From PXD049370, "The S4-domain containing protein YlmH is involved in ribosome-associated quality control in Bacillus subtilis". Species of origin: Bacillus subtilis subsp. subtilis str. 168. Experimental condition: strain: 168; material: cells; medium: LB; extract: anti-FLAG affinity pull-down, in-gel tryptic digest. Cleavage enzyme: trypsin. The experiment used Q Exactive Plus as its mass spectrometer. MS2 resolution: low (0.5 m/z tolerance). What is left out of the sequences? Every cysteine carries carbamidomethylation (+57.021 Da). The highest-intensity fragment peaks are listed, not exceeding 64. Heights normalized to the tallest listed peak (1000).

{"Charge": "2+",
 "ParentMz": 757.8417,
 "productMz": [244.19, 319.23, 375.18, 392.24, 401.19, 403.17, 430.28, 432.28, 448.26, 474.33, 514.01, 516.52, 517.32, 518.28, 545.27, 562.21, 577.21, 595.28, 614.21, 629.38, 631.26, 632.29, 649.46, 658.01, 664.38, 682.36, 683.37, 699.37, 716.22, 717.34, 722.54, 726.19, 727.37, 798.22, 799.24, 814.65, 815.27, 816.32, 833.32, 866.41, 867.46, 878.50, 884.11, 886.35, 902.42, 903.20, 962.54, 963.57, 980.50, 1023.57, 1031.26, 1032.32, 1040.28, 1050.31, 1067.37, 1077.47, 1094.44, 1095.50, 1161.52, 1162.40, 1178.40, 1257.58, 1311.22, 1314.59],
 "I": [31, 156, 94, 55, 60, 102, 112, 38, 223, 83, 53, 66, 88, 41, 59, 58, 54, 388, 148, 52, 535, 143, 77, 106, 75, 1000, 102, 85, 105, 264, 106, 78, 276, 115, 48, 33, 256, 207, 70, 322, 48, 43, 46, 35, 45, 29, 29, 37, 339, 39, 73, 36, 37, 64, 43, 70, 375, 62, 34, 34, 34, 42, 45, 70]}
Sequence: EAGYNNIASFEN[Deamidated]GK
Confidence in the match: firm
PTMs: deamidation on N12; Monoisotopic mass: 1513.6685 Da; Cleavages seen: 9 of 13; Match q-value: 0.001; Source protein: Chemotaxis protein CheV (cheV, P37599); Precursor neutral mass: 1513.669 Da
Peak annotations: y6 (682.36) | b6-H2O (631.26) | y5 (595.28) | y10 (1094.44) | y9 (980.50) | y8 (866.41) | b8-H2O (815.27) | y4 (448.26) | y3 (319.23) | y4-H2O (430.28) | y12++ (658.01) | b4-H2O (403.17) | y6 iso1 (683.37) | b5-H2O (517.32) | y6-H2O (664.38) | y12 (1314.59) | b8 (833.32) | y10-NH3 (1077.47) | y10 iso1 (1095.50) | y5-H2O (577.21) | y11++ (629.38) | y8 iso1 (867.46) | b9-H2O (902.42) | b10 (1067.37) | y11 (1257.58) | y9-NH3 (963.57) | y9-H2O (962.54)